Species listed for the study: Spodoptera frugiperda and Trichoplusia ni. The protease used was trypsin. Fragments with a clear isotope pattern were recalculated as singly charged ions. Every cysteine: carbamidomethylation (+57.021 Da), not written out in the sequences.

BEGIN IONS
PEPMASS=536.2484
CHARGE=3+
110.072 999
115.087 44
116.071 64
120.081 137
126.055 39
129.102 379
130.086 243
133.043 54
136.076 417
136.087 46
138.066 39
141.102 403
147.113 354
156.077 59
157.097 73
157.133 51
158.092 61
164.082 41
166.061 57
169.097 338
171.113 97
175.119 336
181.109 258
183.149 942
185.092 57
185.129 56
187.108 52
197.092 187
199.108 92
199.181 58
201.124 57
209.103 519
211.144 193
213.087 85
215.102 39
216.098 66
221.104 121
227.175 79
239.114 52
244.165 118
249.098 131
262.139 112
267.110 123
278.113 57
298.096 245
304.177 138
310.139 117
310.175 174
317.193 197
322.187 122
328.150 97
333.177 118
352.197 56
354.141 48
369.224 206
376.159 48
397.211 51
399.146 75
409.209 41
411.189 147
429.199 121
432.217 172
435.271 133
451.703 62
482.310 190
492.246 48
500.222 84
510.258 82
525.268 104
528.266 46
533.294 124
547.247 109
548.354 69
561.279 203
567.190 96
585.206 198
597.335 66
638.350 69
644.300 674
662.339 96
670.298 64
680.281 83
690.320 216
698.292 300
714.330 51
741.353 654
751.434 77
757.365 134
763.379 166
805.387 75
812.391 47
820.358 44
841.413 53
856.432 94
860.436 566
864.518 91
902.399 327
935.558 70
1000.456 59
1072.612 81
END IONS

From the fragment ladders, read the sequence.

The precursor has m/z 536.2484 and charge 3+, which gives a neutral mass of 1605.723 Da.

y ions read from the C-terminal end; the starting point is water plus a proton (19.018):
y1 175.119: +156.101 = R
y3 317.193: +142.074 = a mass that would fit A + A
y4 432.217: +115.024 = D
y5 547.247: +115.030 = D
y6 644.300: +97.053 = P
y7 741.353: +97.053 = P
y8 812.391: +71.038 = A
The last y ion falls 794.34 short of MH+, which corresponds to a stretch that the mass alone does not identify

Reading the b ions from the N-terminus, with a proton (1.007) as the start:
b2 298.096: +297.089 = maybe C(+57.02) + H; order not shown
b3 399.146: +101.050 = T
b 585.206: +186.060 = maybe W, or A + D, or E + G; order not shown
b 698.292: +113.086 = L/I

Given the precursor mass, the b ion at 698.292 and the y ion at 812.391 break bonds that are 97.05 apart: P

Together the steps give {297.089}T{186.060}LPAPPDD{142.074}R, with each open stretch written as its mass. Mass does not tell L from I, so L stands for either.

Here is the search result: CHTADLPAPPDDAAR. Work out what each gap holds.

297.089 Da is C[Carbamidomethyl]H, whose residues add up to 297.090.
186.060 Da is AD, whose residues add up to 186.064.
142.074 Da is AA, whose residues add up to 142.074.
Its calculated mass is 1605.721 Da, and the precursor gives 1605.723.

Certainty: near certain, 99%
Explained peaks: y1 (175.119); y3 (317.193); y4 (432.217); y5 (547.247); y6 (644.300); y7 (741.353); y8 (812.391); b2 (298.096); b3 (399.146); b5 (585.206); b6 (698.292); y1-NH3 (158.092); b6-H2O (680.281); a1 (133.043); a6 (670.298); int(PPD) (310.139); int(ADLP) (397.211); Imm-H (110.072)